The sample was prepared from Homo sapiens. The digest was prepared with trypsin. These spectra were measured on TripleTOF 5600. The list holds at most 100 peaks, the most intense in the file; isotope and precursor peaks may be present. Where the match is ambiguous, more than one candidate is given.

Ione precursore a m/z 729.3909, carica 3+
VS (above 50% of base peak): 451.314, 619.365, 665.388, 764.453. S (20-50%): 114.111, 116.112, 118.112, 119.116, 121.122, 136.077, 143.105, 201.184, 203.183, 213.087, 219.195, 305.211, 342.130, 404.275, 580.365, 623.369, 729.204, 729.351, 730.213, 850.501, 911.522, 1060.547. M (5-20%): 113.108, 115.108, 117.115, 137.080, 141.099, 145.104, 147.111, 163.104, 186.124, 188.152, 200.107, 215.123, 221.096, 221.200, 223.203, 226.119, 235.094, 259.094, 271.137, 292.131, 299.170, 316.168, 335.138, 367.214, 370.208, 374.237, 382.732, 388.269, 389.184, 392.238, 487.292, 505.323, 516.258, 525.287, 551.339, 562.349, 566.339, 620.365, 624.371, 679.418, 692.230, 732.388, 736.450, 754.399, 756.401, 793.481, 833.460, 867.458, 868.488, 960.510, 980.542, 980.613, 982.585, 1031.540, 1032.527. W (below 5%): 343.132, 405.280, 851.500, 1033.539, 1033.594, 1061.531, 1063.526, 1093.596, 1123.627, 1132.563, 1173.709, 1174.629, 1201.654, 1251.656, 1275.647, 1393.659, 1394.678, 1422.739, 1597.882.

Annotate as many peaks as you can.
451.314 y1 +K[iTRAQ8plex]; 580.365 y2 +E; 679.418 y3 +V; 793.481 y4 +N; 850.501 y5 +G; 1275.647 y8 +C[Methylthio]LY; 404.275 b1 +[iTRAQ8plex]-V; 551.339 b2 +F; 665.388 b3 +N; 764.453 b4 +V; 911.522 b5 +F; 1060.547 b6 +C[Methylthio]; 1393.659 b9 +LYG; 562.349 y2-H2O; 833.460 y5-NH3; 1032.527 a6; 271.137 internal-GNV; 136.077 imm Y; 305.211 intact tag; 113.108 reporter ion; 114.111 reporter ion; 115.108 reporter ion; 116.112 reporter ion; 117.115 reporter ion; 118.112 reporter ion; 119.116 reporter ion; 121.122 reporter ion; 137.080 imm Y 13C; 405.280 b1 13C; 851.500 y5 13C; 1033.539 a6 13C

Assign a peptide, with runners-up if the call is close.
[iTRAQ8plex]-VFNVFC[Methylthio]LYGNVEK[iTRAQ8plex]
Conf.: 0.99

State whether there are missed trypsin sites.
No missed cleavages.

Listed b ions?
b1, b2, b3, b4, b5, b6 and b9.

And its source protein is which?
Heterogeneous nuclear ribonucleoprotein L (HNRNPL, P14866), residues 399 to 411.

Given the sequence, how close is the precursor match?
Taking 729.3915 as the calculated m/z, the error equals -0.8 ppm.